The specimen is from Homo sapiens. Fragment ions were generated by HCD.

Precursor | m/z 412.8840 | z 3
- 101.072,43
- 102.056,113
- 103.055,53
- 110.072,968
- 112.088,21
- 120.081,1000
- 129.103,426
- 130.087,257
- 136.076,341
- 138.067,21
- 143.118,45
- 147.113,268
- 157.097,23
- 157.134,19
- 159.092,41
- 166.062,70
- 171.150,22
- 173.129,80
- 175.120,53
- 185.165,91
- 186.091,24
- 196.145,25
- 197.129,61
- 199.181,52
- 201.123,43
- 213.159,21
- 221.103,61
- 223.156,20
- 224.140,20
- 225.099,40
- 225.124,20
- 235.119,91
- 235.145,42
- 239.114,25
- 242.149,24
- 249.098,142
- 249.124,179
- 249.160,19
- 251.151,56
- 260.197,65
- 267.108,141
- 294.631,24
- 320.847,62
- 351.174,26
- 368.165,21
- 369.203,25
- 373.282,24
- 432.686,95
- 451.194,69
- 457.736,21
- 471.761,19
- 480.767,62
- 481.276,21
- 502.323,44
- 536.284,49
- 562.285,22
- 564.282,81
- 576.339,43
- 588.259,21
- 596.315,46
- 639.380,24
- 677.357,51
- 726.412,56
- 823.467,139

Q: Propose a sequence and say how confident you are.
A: FQ[Deamidated]HPSHELLK
Confidence in the match: almost certain, 99%

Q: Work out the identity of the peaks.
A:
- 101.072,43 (unknown)
- 102.056,113 (imm. E)
- 103.055,53 (unknown)
- 110.072,968 (imm. H)
- 112.088,21 (unknown)
- 120.081,1000 (imm. F)
- 129.103,426 (y1-H2O)
- 130.087,257 (y1-NH3)
- 136.076,341 (unknown)
- 138.067,21 (unknown)
- 143.118,45 (unknown)
- 147.113,268 (y1)
- 157.097,23 (unknown)
- 157.134,19 (unknown)
- 159.092,41 (unknown)
- 166.062,70 (unknown)
- 171.150,22 (unknown)
- 173.129,80 (unknown)
- 175.120,53 (unknown)
- 185.165,91 (unknown)
- 186.091,24 (unknown)
- 196.145,25 (unknown)
- 197.129,61 (unknown)
- 199.181,52 (unknown)
- 201.123,43 (unknown)
- 213.159,21 (unknown)
- 221.103,61 (unknown)
- 223.156,20 (unknown)
- 224.140,20 (unknown)
- 225.099,40 (internal-SH)
- 225.124,20 (unknown)
- 235.119,91 (internal-HP)
- 235.145,42 (unknown)
- 239.114,25 (internal-Q[Deamidated]H-CO)
- 242.149,24 (unknown)
- 249.098,142 (unknown)
- 249.124,179 (a2)
- 249.160,19 (unknown)
- 251.151,56 (unknown)
- 260.197,65 (y2)
- 267.108,141 (internal-Q[Deamidated]H)
- 294.631,24 (unknown)
- 320.847,62 (y8³⁺)
- 351.174,26 (unknown)
- 368.165,21 (b6²⁺)
- 369.203,25 (unknown)
- 373.282,24 (y3)
- 432.686,95 (b7²⁺)
- 451.194,69 (internal-Q[Deamidated]HPS)
- 457.736,21 (unknown)
- 471.761,19 (y8-H2O²⁺)
- 480.767,62 (y8²⁺)
- 481.276,21 (unknown)
- 502.323,44 (y4)
- 536.284,49 (y9-H2O²⁺)
- 562.285,22 (unknown)
- 564.282,81 (internal-PSHEL)
- 576.339,43 (unknown)
- 588.259,21 (unknown)
- 596.315,46 (unknown)
- 639.380,24 (y5)
- 677.357,51 (internal-PSHELL)
- 726.412,56 (y6)
- 823.467,139 (y7)